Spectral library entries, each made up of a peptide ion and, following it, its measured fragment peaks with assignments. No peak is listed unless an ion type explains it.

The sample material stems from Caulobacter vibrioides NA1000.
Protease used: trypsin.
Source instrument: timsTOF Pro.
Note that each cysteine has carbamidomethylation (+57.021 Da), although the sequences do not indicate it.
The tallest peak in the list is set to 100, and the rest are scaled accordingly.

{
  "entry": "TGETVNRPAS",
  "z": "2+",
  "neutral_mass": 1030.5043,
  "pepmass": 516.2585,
  "msms": [[270.109, 4, "b3-H2O"], [288.123, 8, "b3"], [371.157, 23, "b4-H2O"], [371.182, 8, "b7-NH3++"], [389.167, 13, "b4"], [419.209, 5, "b8-H2O++"], [430.245, 11, "y4"], [456.729, 4, "y9-H2O++"], [457.220, 7, "y9-NH3++"], [460.241, 4, "a5"], [488.234, 7, "b5"], [526.282, 9, "y5-H2O"], [544.285, 100, "y5"], [643.354, 78, "y6"], [744.402, 89, "y7"], [758.385, 11, "b7"], [855.430, 12, "b8"], [873.446, 38, "y8"], [912.456, 7, "y9-H2O"], [930.458, 37, "y9"]]
}
Certainty: confident, 99%